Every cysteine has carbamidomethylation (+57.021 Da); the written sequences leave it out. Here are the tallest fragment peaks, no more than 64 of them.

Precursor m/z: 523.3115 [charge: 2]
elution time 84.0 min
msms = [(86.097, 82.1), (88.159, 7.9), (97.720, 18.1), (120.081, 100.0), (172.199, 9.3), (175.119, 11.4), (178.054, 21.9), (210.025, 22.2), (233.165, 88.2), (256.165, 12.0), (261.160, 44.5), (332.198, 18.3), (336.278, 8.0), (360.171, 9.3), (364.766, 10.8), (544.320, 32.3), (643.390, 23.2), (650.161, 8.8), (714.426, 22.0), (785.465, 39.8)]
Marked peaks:
immonium F: 120.081
a(2): 233.165
immonium L/I: 86.097
b(2): 261.160
y(8): 785.465
y(5): 544.320
y(6): 643.390
y(7): 714.426
b(3): 332.198
int(LAA): 256.165
y(1): 175.119
Proposed peptides: {"FLAAVGAQLR": 0.99}
Mods: none
Elemental formula: C48H80N14O12
Matched intensity: 80%
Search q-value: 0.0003
Protein match: Uncharacterized protein (CHLRE_04g217904v5, A0A2K3DTE5)
Position in protein: 463-472
Measured neutral mass: 1044.608 Da
Order not shown by the fragments: F1-L2, G6-L9

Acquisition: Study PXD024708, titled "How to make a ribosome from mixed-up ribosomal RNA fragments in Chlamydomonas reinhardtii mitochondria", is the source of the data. Sample organism: Chlamydomonas reinhardtii. Proteolysis: trypsin. The experiment used Q Exactive as its mass spectrometer.